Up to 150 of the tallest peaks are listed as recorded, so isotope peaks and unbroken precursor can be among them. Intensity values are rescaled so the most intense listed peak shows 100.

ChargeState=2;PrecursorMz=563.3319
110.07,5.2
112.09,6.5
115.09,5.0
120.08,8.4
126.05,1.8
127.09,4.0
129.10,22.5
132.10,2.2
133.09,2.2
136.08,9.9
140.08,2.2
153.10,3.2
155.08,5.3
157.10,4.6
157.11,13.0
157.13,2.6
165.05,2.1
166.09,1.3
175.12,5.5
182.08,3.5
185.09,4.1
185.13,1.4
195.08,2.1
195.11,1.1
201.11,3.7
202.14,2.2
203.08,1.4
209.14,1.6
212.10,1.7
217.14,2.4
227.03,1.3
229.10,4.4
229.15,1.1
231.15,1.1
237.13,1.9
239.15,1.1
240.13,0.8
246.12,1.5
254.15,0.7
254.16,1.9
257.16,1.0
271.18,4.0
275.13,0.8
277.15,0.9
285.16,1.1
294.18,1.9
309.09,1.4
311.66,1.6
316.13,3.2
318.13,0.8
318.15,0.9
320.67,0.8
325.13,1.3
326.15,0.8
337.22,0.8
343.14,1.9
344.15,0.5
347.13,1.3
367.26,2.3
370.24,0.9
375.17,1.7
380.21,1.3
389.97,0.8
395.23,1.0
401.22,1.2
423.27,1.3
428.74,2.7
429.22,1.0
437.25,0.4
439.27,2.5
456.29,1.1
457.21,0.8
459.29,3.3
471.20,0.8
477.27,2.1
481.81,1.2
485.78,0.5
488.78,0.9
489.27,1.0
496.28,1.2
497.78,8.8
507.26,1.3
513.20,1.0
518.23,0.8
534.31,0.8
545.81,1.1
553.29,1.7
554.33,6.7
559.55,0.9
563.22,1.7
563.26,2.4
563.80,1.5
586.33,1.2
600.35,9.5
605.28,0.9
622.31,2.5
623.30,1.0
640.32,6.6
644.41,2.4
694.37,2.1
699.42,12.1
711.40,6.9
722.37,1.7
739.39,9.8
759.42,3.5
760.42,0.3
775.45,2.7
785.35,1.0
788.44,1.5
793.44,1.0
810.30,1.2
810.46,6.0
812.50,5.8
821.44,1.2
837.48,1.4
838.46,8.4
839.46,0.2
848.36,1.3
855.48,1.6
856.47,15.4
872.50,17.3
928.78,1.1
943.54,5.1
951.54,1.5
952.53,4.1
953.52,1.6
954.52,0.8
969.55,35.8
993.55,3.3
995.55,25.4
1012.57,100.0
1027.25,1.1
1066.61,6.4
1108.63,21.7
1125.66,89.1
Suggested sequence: RPPMASVVRL - near certain
PTMs: none; Monoisotopic mass: 1124.6488 Da; Intensity explained: 36%; Bond coverage: 9 of 9; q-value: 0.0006; Taxon: Homo sapiens; Precursor neutral mass: 1124.649 Da; Order not fixed by the main ion series: none
Interpreted peaks: 1125.66: precursor | 969.55: y9 | 872.50: y8 | 739.39: b7 | 497.78: b9++ | 838.46: b8 | 711.40: a7 | 554.33: precursor-H2O++ | 640.32: b6 | 112.09: Imm-R-NH3 | 810.46: a8 | 952.53: y9-NH3 | 271.18: y2-NH3 | 775.45: y7 | 622.31: b6-H2O | 644.41: y6 | 132.10: y1 | 254.16: b2 | 237.13: b2-NH3 | 553.29: b5 | 722.37: b7-NH3 | 311.66: b6-H2O++ | 951.54: y9-H2O | 821.44: b8-NH3 | 489.27: b9-NH3++ | 623.30: b6-NH3 | 488.78: b9-H2O++ | 370.24: y3-NH3 | 320.67: b6++ | 839.46: b8 iso1
Likely interfering peptide: SPMIVGSPRAL (2+), giving 185.09: b2 | 316.13: b3 | 429.22: b4 | 456.29: y4 | 600.35: y6 | 699.42: y7 | 812.50: y8 | 943.54: y9

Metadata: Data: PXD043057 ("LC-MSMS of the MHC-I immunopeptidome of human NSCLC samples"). Species sampled: Homo sapiens. The sample: material: lung tumor tissue; clinical group: non-small cell lung carcinoma; extract: MHC class I immunoprecipitation (W6/32), eluted peptides. The peptides were analyzed without enzymatic digestion. Spectra were acquired on orbitrap.